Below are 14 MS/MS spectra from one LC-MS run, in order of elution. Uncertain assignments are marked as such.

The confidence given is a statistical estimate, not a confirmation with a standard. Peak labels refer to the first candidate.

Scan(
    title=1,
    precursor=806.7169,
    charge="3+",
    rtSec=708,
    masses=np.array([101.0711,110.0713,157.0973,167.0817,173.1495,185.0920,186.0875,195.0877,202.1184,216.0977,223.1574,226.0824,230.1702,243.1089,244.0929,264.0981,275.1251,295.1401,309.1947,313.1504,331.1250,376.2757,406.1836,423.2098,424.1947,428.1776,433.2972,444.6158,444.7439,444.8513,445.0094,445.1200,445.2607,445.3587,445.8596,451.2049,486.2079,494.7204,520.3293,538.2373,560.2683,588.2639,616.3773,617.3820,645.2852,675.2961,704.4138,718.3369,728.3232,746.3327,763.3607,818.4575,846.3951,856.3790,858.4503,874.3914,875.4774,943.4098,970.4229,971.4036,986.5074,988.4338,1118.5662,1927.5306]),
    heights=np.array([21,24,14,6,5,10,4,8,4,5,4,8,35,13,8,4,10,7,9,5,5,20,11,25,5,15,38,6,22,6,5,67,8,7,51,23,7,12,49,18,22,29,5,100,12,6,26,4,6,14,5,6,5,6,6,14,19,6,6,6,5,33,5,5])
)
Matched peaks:
| m/z | ion |
|---|---|
| 376.28 | y1 |
| 433.30 | y2 |
| 520.33 | y3 |
| 617.38 | y4 |
| 309.19 | y4(2+) |
| 704.41 | y5 |
| 818.46 | y6 |
| 875.48 | y7 |
| 1118.57 | y9 |
| 243.11 | b3 |
| 451.20 | b5 |
| 588.26 | b6 |
| 645.29 | b7 |
| 746.33 | b8 |
| 874.39 | b9 |
| 988.43 | b10 |
| 494.72 | b10(2+) |
| 858.45 | y7-NH3 |
| 986.51 | y8-NH3 |
| 226.08 | b3-NH3 |
| 728.32 | b8-H2O |
| 856.38 | b9-H2O |
| 970.42 | b10-H2O |
| 971.40 | b10-NH3 |
| 486.21 | b10-NH3(2+) |
| 423.21 | a5 |
| 560.27 | a6 |
| 718.34 | a8 |
| 846.40 | a9 |
| 157.10 | internal PS-CO |
| 167.08 | internal PS-H2O |
| 185.09 | internal PS |
| 186.09 | internal GQ |
| 195.09 | internal HG |
| 216.10 | internal SQ |
| 244.09 | internal QD |
| 275.13 | internal HH |
| 295.14 | internal PSQ-H2O |
| 313.15 | internal PSQ |
| 331.13 | internal SQD |
| 424.19 | internal HGTQ |
| 428.18 | internal PSQD |
| 101.07 | imm. Q |
| 110.07 | imm. H |
| 230.17 | intact tag |
Proposed sequence: GGQAHHGTQNPSQDQGNSPSGK[TMT6plex] [0.99]
Theoretical neutral mass: 2417.1271 Da; Matched intensity: 74%; Species: Homo sapiens

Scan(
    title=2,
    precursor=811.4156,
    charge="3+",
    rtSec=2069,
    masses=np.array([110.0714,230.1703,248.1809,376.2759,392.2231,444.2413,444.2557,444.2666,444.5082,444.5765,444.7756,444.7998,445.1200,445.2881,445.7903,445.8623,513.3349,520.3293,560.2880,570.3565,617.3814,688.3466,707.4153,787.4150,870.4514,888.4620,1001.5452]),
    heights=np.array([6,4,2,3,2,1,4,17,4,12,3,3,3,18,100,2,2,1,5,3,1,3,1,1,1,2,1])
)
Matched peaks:
| m/z | ion |
|---|---|
| 376.28 | y1 |
| 513.33 | y2 |
| 570.36 | y3 |
| 707.42 | y4 |
| 560.29 | b3 |
| 688.35 | b4 |
| 787.42 | b5 |
| 888.46 | b6 |
| 1001.55 | b7 |
| 870.45 | b6-H2O |
| 110.07 | imm. H |
| 230.17 | intact tag |
Proposed sequence: [TMT6plex]-SQN[Deamidated]QVTIHSQDQEHGHK[TMT6plex] [0.80] or [TMT6plex]-SQ[Deamidated]NQVTIHSQDQEHGHK[TMT6plex] [0.10]
The peaks do not settle the modification site.
Species: Homo sapiens

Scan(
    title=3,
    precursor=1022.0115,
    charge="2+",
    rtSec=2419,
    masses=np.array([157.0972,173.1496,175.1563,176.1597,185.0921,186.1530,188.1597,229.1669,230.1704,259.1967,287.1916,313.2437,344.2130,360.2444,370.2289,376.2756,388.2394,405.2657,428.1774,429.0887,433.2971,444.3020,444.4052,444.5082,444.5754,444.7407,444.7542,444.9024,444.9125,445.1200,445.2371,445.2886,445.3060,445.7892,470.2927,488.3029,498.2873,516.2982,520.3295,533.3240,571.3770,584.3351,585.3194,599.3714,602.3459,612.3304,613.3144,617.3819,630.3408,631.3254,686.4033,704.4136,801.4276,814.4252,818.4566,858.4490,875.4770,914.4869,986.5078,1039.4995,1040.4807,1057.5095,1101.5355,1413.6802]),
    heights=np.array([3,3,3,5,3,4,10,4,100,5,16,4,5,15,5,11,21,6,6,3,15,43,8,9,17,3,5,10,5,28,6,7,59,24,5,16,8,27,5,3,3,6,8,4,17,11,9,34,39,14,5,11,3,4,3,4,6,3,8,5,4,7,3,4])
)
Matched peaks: -
Proposed sequence: no confident match

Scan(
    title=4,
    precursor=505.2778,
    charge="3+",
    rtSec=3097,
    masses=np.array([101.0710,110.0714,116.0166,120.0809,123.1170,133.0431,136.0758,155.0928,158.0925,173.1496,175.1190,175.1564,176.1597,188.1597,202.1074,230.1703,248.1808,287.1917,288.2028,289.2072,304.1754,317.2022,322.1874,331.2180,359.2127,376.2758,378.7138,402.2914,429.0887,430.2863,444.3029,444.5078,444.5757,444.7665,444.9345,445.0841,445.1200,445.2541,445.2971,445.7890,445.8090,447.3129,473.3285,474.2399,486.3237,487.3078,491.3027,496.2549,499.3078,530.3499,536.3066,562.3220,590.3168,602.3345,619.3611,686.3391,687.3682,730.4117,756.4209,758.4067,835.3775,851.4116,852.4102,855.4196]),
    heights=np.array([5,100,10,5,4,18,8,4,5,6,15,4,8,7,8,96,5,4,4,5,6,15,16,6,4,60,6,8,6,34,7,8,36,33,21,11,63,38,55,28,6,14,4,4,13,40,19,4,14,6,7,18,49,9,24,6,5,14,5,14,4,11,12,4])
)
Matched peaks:
| m/z | ion |
|---|---|
| 376.28 | y1 |
| 491.30 | y2 |
| 619.36 | y3 |
| 756.42 | y4 |
| 378.71 | y4(2+) |
| 317.20 | b1 |
| 430.29 | b2 |
| 590.32 | b3 |
| 687.37 | b4 |
| 758.41 | b5 |
| 602.33 | y3-NH3 |
| 289.21 | a1 |
| 402.29 | a2 |
| 562.32 | a3 |
| 730.41 | a5 |
| 101.07 | imm. Q |
| 110.07 | imm. H |
| 133.04 | imm. C(cam) |
| 230.17 | intact tag |
Proposed sequence: [TMT6plex]-SLC[Carbamidomethyl]PAHQDK[TMT6plex] [0.99]
Theoretical neutral mass: 1512.8124 Da; Matched intensity: 46%; Species: Homo sapiens

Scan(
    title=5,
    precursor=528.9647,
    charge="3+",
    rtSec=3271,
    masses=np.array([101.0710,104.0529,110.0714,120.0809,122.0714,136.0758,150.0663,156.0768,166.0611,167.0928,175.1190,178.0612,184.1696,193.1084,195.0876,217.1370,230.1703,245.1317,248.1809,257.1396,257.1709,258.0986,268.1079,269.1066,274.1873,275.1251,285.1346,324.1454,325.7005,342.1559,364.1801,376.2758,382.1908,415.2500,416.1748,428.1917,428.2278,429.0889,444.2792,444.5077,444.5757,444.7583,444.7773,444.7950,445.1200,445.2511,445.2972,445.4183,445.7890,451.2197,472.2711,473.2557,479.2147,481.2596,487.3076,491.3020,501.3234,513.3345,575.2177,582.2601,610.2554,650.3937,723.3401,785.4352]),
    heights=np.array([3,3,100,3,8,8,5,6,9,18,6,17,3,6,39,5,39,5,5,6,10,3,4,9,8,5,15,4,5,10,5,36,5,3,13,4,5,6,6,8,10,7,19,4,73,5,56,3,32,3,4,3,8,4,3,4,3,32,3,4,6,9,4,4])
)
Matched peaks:
| m/z | ion |
|---|---|
| 376.28 | y1 |
| 513.33 | y2 |
| 257.17 | y2(2+) |
| 650.39 | y3 |
| 325.70 | y3(2+) |
| 415.25 | y8(3+) |
| 195.09 | b2 |
| 342.16 | b3 |
| 479.21 | b4 |
| 610.26 | b5 |
| 723.34 | b6 |
| 324.15 | b3-H2O |
| 167.09 | a2 |
| 451.22 | a4 |
| 582.26 | a5 |
| 382.19 | internal HMI |
| 416.17 | internal FHM |
| 481.26 | internal HMIV |
| 104.05 | imm. M |
| 110.07 | imm. H |
| 120.08 | imm. F |
| 230.17 | intact tag |
Proposed sequence: GHFHMIVIHHK[TMT6plex] [0.99]
Theoretical neutral mass: 1583.8710 Da; Matched intensity: 47%; Species: Homo sapiens

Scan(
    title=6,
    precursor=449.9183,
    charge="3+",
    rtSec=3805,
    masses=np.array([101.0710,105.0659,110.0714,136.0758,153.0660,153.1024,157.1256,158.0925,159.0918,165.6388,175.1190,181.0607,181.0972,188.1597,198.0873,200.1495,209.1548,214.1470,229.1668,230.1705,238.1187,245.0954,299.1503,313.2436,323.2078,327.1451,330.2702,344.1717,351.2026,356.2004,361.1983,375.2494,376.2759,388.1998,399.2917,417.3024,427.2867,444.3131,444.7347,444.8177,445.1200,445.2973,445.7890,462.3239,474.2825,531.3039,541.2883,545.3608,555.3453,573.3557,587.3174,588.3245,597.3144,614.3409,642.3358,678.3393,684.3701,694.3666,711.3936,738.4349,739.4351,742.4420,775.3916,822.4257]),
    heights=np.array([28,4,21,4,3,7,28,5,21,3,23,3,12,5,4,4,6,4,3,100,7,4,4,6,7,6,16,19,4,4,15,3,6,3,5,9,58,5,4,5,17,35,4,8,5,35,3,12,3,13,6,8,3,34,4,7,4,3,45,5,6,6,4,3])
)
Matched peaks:
| m/z | ion |
|---|---|
| 175.12 | y1 |
| 361.20 | y2 |
| 474.28 | y3 |
| 531.30 | y4 |
| 678.34 | y5 |
| 775.39 | y6 |
| 388.20 | y6(2+) |
| 445.30 | b2 |
| 573.36 | b3 |
| 587.32 | b8(2+) |
| 158.09 | y1-NH3 |
| 344.17 | y2-NH3 |
| 614.34 | y5-CH4SO |
| 711.39 | y6-CH4SO |
| 356.20 | y6-CH4SO(2+) |
| 427.29 | b2-H2O |
| 214.15 | b2-H2O(2+) |
| 555.35 | b3-H2O |
| 330.27 | a1 |
| 417.30 | a2 |
| 545.36 | a3 |
| 101.07 | imm. Q |
| 159.09 | imm. W |
| 230.17 | intact tag |
Proposed sequence: K[TMT6plex]SQPM[Oxidation]GLWR [0.85] or [TMT6plex]-KSQPM[Oxidation]GLWR [0.10]
The peaks do not settle the modification site.
Theoretical neutral mass: 1346.7332 Da; Matched intensity: 67%; Species: Homo sapiens

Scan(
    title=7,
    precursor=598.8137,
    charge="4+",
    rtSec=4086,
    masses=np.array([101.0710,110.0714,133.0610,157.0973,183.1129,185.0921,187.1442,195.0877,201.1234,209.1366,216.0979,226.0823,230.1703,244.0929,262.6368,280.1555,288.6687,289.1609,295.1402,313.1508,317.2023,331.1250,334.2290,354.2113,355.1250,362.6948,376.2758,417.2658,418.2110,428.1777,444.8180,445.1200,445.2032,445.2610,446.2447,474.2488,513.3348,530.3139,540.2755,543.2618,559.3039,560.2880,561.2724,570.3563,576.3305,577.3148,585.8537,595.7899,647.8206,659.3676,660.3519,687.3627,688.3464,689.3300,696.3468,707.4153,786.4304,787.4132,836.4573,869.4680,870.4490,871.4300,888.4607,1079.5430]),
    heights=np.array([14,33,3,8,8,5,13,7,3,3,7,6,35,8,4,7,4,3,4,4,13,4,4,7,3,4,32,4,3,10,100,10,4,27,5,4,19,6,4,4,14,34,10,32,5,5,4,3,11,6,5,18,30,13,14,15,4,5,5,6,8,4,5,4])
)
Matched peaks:
| m/z | ion |
|---|---|
| 376.28 | y1 |
| 513.33 | y2 |
| 570.36 | y3 |
| 707.42 | y4 |
| 354.21 | y4(2+) |
| 836.46 | y5 |
| 1079.54 | y7 |
| 540.28 | y7(2+) |
| 647.82 | y9(2+) |
| 696.35 | y10(2+) |
| 317.20 | b1 |
| 445.26 | b2 |
| 560.29 | b3 |
| 688.35 | b4 |
| 787.41 | b5 |
| 888.46 | b6 |
| 474.25 | y6-NH3(2+) |
| 595.79 | y8-NH3(2+) |
| 543.26 | b3-NH3 |
| 870.45 | b6-H2O |
| 871.43 | b6-NH3 |
| 417.27 | a2 |
| 660.35 | a4 |
| 157.10 | internal PS-CO |
| 183.11 | internal VT-H2O |
| 185.09 | internal PS |
| 195.09 | internal HG |
| 201.12 | internal VT |
| 216.10 | internal SQ |
| 244.09 | internal QN[Deamidated] |
| 295.14 | internal PSQ-H2O |
| 313.15 | internal PSQ |
| 331.13 | internal SQD |
| 428.18 | internal PSQD |
| 101.07 | imm. Q |
| 110.07 | imm. H |
| 230.17 | intact tag |
Proposed sequence: [TMT6plex]-SQN[Deamidated]QVTIPSQDQEHGHK[TMT6plex] [0.70] or [TMT6plex]-SQNQ[Deamidated]VTIPSQDQEHGHK[TMT6plex] [0.10] or [TMT6plex]-SQ[Deamidated]NQVTIPSQDQEHGHK[TMT6plex] [0.10]
The peaks do not settle the modification site.
Species: Homo sapiens

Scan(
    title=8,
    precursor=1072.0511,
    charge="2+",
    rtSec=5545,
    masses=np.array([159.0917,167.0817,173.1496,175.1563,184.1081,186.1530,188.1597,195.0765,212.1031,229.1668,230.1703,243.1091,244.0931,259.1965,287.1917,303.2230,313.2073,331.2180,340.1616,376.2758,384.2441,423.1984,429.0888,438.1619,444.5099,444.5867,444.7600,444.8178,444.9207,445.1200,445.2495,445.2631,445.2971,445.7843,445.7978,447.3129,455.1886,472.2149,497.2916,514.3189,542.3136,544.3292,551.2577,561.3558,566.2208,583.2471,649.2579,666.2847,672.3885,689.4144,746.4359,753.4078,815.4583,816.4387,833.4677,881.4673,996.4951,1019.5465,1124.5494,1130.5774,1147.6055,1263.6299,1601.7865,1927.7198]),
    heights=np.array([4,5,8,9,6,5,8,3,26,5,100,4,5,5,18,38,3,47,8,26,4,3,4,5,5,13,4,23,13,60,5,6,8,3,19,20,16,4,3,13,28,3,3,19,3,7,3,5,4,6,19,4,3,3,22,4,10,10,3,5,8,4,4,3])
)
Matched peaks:
| m/z | ion |
|---|---|
| 376.28 | y1 |
| 447.31 | y2 |
| 561.36 | y3 |
| 689.41 | y4 |
| 746.44 | y5 |
| 833.47 | y6 |
| 1019.55 | y7 |
| 1147.61 | y8 |
| 1601.79 | y12 |
| 331.22 | b1 |
| 542.31 | b3 |
| 753.41 | b5 |
| 881.47 | b6 |
| 996.50 | b7 |
| 1124.55 | b8 |
| 544.33 | y3-NH3 |
| 672.39 | y4-NH3 |
| 815.46 | y6-H2O |
| 816.44 | y6-NH3 |
| 1130.58 | y8-NH3 |
| 303.22 | a1 |
| 514.32 | a3 |
| 184.11 | internal PN-CO |
| 212.10 | internal PN |
| 243.11 | internal NQ |
| 244.09 | internal QD |
| 340.16 | internal PNQ |
| 423.20 | internal PNPN |
| 455.19 | internal PNQD |
| 551.26 | internal PNPNQ |
| 583.25 | internal PNQDQ |
| 666.28 | internal PNPNQD |
| 159.09 | imm. W |
| 230.17 | intact tag |
Proposed sequence: [TMT6plex]-TPNPNQDQWSGQNAK[TMT6plex] [0.99]
Theoretical neutral mass: 2142.0860 Da; Matched intensity: 65%; Species: Homo sapiens

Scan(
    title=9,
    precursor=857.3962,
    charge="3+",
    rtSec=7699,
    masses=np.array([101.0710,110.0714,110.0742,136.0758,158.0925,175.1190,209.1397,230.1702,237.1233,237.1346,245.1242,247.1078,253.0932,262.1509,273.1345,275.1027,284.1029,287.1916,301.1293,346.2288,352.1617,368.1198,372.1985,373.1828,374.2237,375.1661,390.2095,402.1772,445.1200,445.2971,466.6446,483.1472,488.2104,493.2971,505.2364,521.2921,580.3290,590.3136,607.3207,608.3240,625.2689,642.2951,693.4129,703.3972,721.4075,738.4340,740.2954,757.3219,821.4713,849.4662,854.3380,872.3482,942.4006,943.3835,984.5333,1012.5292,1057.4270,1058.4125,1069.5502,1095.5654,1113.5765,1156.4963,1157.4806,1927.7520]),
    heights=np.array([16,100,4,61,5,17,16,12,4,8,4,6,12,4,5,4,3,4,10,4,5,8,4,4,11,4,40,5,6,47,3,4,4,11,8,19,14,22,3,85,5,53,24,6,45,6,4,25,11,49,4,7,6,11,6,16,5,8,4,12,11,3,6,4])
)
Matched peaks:
| m/z | ion |
|---|---|
| 175.12 | y1 |
| 262.15 | y2 |
| 390.21 | y3 |
| 505.24 | y4 |
| 642.30 | y5 |
| 757.32 | y6 |
| 872.35 | y7 |
| 943.38 | y8 |
| 1058.41 | y9 |
| 1157.48 | y10 |
| 287.19 | b1 |
| 374.22 | b2 |
| 521.29 | b3 |
| 608.32 | b4 |
| 721.41 | b5 |
| 849.47 | b6 |
| 1012.53 | b7 |
| 1113.58 | b8 |
| 158.09 | y1-NH3 |
| 245.12 | y2-NH3 |
| 372.20 | y3-H2O |
| 373.18 | y3-NH3 |
| 488.21 | y4-NH3 |
| 625.27 | y5-NH3 |
| 740.30 | y6-NH3 |
| 854.34 | y7-H2O |
| 590.31 | b4-H2O |
| 703.40 | b5-H2O |
| 1095.57 | b8-H2O |
| 346.23 | a2 |
| 493.30 | a3 |
| 580.33 | a4 |
| 693.41 | a5 |
| 821.47 | a6 |
| 984.53 | a7 |
| 209.14 | internal HV-CO |
| 237.13 | internal HV |
| 253.09 | internal DH |
| 273.13 | internal YH-CO |
| 301.13 | internal YH |
| 352.16 | internal HVD |
| 368.12 | internal N[Deamidated]DH |
| 402.18 | internal TYH |
| 483.15 | internal N[Deamidated]DHD |
| 101.07 | imm. Q |
| 110.07 | imm. H |
| 136.08 | imm. Y |
| 230.17 | intact tag |
Proposed sequence: [TMT6plex]-GSFSIQYTYHVDAN[Deamidated]DHDQSR [0.99]
Theoretical neutral mass: 2569.1672 Da; Matched intensity: 88%; Species: Homo sapiens

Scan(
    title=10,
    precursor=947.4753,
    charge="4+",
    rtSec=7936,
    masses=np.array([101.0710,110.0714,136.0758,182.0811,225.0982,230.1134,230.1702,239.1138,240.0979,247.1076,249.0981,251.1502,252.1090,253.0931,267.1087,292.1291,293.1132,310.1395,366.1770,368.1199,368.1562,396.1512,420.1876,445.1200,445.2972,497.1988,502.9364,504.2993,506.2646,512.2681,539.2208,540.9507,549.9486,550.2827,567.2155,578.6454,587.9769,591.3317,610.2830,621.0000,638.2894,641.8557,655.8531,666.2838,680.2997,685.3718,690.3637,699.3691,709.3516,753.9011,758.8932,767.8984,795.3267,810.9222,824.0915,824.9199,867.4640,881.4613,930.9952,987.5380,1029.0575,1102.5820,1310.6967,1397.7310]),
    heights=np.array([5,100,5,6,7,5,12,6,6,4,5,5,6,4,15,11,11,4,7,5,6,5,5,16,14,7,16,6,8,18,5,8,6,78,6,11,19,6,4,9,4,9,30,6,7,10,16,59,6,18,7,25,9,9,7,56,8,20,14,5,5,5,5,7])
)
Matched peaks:
| m/z | ion |
|---|---|
| 182.08 | y1 |
| 310.14 | y2 |
| 504.30 | b4(2+) |
| 591.33 | b6(2+) |
| 1310.70 | b7 |
| 655.85 | b7(2+) |
| 1397.73 | b8 |
| 699.37 | b8(2+) |
| 767.90 | b9(2+) |
| 512.27 | b9(3+) |
| 824.92 | b10(2+) |
| 550.28 | b10(3+) |
| 881.46 | b11(2+) |
| 587.98 | b11(3+) |
| 931.00 | b12(2+) |
| 621.00 | b12(3+) |
| 987.54 | b13(2+) |
| 1102.58 | b15(2+) |
| 824.09 | b17(3+) |
| 292.13 | y2-H2O |
| 293.11 | y2-NH3 |
| 420.19 | y3-H2O |
| 690.36 | b8-H2O(2+) |
| 758.89 | b9-H2O(2+) |
| 1029.06 | b14-H2O(2+) |
| 225.10 | internal SH |
| 230.11 | internal TQ |
| 239.11 | internal EH-CO |
| 249.10 | internal EH-H2O |
| 251.15 | internal HL |
| 252.11 | internal HN |
| 253.09 | internal DH |
| 267.11 | internal EH |
| 366.18 | internal HEV |
| 368.12 | internal DDH |
| 368.16 | internal TEH |
| 396.15 | internal EHE |
| 497.20 | internal TEHE |
| 101.07 | imm. Q |
| 110.07 | imm. H |
| 136.08 | imm. Y |
| 230.17 | intact tag |
Proposed sequence: [TMT6plex]-YK[TMT6plex]QESSESHNIVITEHEVAQDDHLTQQY [0.90]
Theoretical neutral mass: 3785.8539 Da; Matched intensity: 77%; Species: Homo sapiens

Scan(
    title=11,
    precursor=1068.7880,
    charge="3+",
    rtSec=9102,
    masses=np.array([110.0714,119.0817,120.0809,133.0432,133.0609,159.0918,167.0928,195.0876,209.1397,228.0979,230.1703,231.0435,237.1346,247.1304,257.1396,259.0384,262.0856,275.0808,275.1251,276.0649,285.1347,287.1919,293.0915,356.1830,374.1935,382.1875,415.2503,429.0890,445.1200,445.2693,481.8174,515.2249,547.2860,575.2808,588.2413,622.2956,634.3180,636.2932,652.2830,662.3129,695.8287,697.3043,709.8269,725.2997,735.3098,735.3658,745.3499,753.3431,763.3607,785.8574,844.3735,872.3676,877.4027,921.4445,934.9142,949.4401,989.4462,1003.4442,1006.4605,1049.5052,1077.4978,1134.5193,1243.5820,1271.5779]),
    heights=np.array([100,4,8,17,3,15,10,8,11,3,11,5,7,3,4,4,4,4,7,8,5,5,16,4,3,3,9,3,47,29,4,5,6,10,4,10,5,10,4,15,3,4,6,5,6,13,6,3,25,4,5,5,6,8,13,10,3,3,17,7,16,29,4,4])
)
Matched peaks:
| m/z | ion |
|---|---|
| 133.06 | y1 |
| 293.09 | y2 |
| 287.19 | b1 |
| 415.25 | b2 |
| 575.28 | b3 |
| 662.31 | b4 |
| 763.36 | b5 |
| 949.44 | b6 |
| 1006.46 | b7 |
| 1077.50 | b8 |
| 1134.52 | b9 |
| 1271.58 | b10 |
| 636.29 | b10(2+) |
| 709.83 | b11(2+) |
| 753.34 | b12(2+) |
| 877.40 | b14(2+) |
| 934.91 | b15(2+) |
| 1003.44 | b16(2+) |
| 275.08 | y2-H2O |
| 276.06 | y2-NH3 |
| 745.35 | b5-H2O |
| 547.29 | a3 |
| 634.32 | a4 |
| 735.37 | a5 |
| 921.44 | a6 |
| 1049.51 | a8 |
| 1243.58 | a10 |
| 167.09 | internal GH-CO |
| 195.09 | internal GH |
| 209.14 | internal HV-CO |
| 237.13 | internal HV |
| 247.13 | internal HH-CO |
| 257.14 | internal HF-CO |
| 262.09 | internal TC[Carbamidomethyl] |
| 275.13 | internal HH |
| 285.13 | internal HF |
| 374.19 | internal HHV |
| 515.22 | internal HVYD |
| 110.07 | imm. H |
| 120.08 | imm. F |
| 133.04 | imm. C(cam) |
| 159.09 | imm. W |
| 230.17 | intact tag |
Proposed sequence: [TMT6plex]-GQC[Carbamidomethyl]STWGAGHFSTFDHHVYDFSGTC[Carbamidomethyl]N [0.99]
Theoretical neutral mass: 3203.3453 Da; Matched intensity: 75%; Species: Homo sapiens

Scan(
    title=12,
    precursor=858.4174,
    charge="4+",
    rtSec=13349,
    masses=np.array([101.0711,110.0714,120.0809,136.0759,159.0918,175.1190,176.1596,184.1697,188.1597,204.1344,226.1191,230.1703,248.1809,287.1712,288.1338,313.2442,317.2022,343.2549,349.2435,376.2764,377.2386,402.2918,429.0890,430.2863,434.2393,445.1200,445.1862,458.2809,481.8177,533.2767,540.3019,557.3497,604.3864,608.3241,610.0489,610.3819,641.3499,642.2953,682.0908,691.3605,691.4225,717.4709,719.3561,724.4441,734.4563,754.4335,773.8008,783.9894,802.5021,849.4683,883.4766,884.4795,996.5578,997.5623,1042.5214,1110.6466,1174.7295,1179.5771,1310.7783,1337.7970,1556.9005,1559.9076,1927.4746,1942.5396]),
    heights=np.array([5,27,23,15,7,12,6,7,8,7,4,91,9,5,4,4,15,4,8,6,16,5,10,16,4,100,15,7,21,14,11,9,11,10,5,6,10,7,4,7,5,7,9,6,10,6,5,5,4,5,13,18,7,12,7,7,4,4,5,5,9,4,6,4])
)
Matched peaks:
| m/z | ion |
|---|---|
| 175.12 | y1 |
| 1042.52 | y8 |
| 1179.58 | y9 |
| 533.28 | b3 |
| 719.36 | b4 |
| 434.24 | y3-NH3 |
| 691.36 | a4 |
| 101.07 | imm. Q |
| 110.07 | imm. H |
| 120.08 | imm. F |
| 136.08 | imm. Y |
| 159.09 | imm. W |
| 230.17 | intact tag |
Proposed sequence: [TMT6plex]-ESSWPQGFGQLTQLGM[Oxidation]EQHYELGEYIR with an M+2 precursor [0.55] or another sequence or form [0.45]

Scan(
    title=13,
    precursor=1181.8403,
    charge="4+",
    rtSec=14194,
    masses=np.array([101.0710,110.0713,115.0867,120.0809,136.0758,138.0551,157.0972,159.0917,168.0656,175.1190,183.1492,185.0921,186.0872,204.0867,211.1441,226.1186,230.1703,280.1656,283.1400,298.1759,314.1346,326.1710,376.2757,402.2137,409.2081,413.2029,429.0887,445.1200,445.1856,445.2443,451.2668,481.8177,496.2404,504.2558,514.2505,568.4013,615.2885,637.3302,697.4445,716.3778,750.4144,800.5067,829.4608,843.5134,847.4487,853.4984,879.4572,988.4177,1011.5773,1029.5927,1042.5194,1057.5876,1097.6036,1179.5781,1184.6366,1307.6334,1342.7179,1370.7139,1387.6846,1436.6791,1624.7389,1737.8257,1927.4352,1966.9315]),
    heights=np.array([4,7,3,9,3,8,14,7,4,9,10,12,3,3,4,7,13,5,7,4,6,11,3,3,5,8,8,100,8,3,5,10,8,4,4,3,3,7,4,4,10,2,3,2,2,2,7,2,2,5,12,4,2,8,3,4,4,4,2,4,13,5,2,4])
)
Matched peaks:
| m/z | ion |
|---|---|
| 175.12 | y1 |
| 451.27 | y3 |
| 637.33 | y5 |
| 750.41 | y6 |
| 879.46 | y7 |
| 1042.52 | y8 |
| 1179.58 | y9 |
| 1307.63 | y10 |
| 1436.68 | y11 |
| 1624.74 | y13 |
| 1737.83 | y14 |
| 1966.93 | y16 |
| 185.09 | b2 |
| 298.18 | b3 |
| 413.20 | b4 |
| 514.25 | b5 |
| 280.17 | b3-H2O |
| 496.24 | b5-H2O |
| 157.10 | a2 |
| 283.14 | internal PQG |
| 314.13 | internal PTD |
| 326.17 | internal PID |
| 568.40 | internal PIK[TMT6plex] |
| 615.29 | internal PQGFGQ |
| 697.44 | internal PIK[TMT6plex]E |
| 101.07 | imm. Q |
| 110.07 | imm. H |
| 120.08 | imm. F |
| 136.08 | imm. Y |
| 159.09 | imm. W |
| 230.17 | intact tag |
Proposed sequence: SPIDTFPTDPIK[TMT6plex]ESSWPQGFGQLTQLGMEQHYELGEYIR [0.90]
Theoretical neutral mass: 4723.3107 Da; Matched intensity: 49%; Species: Homo sapiens

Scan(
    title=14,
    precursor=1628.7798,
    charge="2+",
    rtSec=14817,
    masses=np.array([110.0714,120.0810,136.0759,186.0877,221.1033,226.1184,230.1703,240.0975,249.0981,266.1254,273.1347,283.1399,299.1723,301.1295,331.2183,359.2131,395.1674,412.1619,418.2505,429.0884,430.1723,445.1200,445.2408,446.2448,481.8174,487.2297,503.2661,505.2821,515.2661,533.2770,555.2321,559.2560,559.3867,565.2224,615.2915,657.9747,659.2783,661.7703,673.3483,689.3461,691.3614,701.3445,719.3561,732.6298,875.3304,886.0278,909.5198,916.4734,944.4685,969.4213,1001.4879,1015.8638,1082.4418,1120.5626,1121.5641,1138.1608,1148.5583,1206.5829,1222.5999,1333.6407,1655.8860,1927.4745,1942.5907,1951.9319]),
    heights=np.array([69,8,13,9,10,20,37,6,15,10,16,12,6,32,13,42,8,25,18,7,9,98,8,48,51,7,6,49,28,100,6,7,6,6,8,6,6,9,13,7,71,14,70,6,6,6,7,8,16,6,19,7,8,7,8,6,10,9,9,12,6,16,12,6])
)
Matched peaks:
| m/z | ion |
|---|---|
| 359.21 | b1 |
| 446.24 | b2 |
| 533.28 | b3 |
| 719.36 | b4 |
| 944.47 | b6 |
| 1001.49 | b7 |
| 1148.56 | b8 |
| 1333.64 | b10 |
| 515.27 | b3-H2O |
| 701.34 | b4-H2O |
| 331.22 | a1 |
| 418.25 | a2 |
| 505.28 | a3 |
| 691.36 | a4 |
| 916.47 | a6 |
| 1120.56 | a8 |
| 186.09 | internal QG |
| 226.12 | internal PQ |
| 266.13 | internal QH |
| 273.13 | internal HY-CO |
| 283.14 | internal PQG |
| 299.17 | internal GQL |
| 301.13 | internal HY |
| 395.17 | internal EQH |
| 412.16 | internal HYE-H2O |
| 430.17 | internal HYE |
| 487.23 | internal PQGFG |
| 615.29 | internal PQGFGQ |
| 110.07 | imm. H |
| 120.08 | imm. F |
| 136.08 | imm. Y |
| 230.17 | intact tag |
| 1121.56 | a8 13C |
Proposed sequence: [TMT6plex]-ESSWPQGFGQLTQLGMEQHYELGEYI [0.85] or another sequence or form [0.15]
Theoretical neutral mass: 3255.5386 Da; Matched intensity: 69%; Species: Homo sapiens

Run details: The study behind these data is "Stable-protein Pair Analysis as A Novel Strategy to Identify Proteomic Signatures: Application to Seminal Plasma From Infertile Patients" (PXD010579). The sample was obtained from Homo sapiens. The sample: material: seminal plasma. Digestion: trypsin. Spectra were acquired by HCD fragmentation; the instrument was LTQ Orbitrap Velos.